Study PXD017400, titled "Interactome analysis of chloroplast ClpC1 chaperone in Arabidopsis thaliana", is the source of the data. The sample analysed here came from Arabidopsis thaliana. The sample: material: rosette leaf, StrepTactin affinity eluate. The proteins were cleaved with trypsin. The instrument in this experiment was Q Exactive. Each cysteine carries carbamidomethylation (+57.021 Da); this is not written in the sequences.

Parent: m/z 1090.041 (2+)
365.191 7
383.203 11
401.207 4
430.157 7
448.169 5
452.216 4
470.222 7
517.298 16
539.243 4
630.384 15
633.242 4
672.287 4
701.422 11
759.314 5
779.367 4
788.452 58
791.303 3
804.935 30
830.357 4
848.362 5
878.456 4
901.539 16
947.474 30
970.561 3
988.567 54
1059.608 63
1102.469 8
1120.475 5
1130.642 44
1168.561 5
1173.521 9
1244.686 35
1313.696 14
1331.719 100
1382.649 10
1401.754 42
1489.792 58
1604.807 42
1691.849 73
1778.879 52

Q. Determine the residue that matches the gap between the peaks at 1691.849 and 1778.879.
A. The separation is 87.030, consistent with serine (S) at residue mass 87.032.

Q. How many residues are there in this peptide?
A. 22 residues long.

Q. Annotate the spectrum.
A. 517.298 [y4]; 630.384 [y5 +L]; 701.422 [y6 +A]; 788.452 [y7 +S]; 901.539 [y8 +I]; 988.567 [y9 +S]; 1059.608 [y10 +A]; 1130.642 [y11 +A]; 1244.686 [y12 +N]; 1331.719 [y13 +S]; 1489.792 [y15 +SA]; 1604.807 [y16 +D]; 1691.849 [y17 +S]; 1778.879 [y18 +S]; 401.207 [b4]; 848.362 [b9]; 1120.475 [b12 +SNA]; 970.561 [y9-H2O]; 1313.696 [y13-H2O]; 470.222 [b5-H2O]; 672.287 [b7-H2O]; 759.314 [b8-H2O]; 830.357 [b9-H2O]; 1102.469 [b12-H2O]

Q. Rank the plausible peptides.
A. ELSASSDSASNAASISALEQLK
Estimated probability: 99%

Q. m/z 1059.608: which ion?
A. The m/z 1059.608 peak is y10, meaning the last 10 residues (ASISALEQLK), charge 1+.

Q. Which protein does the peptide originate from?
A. Glutamyl-tRNA reductase 1, chloroplastic (HEMA1, P42804), residues 62 to 83; it is shared, with other genes numbering 2.

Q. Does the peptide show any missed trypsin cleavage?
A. No site was missed.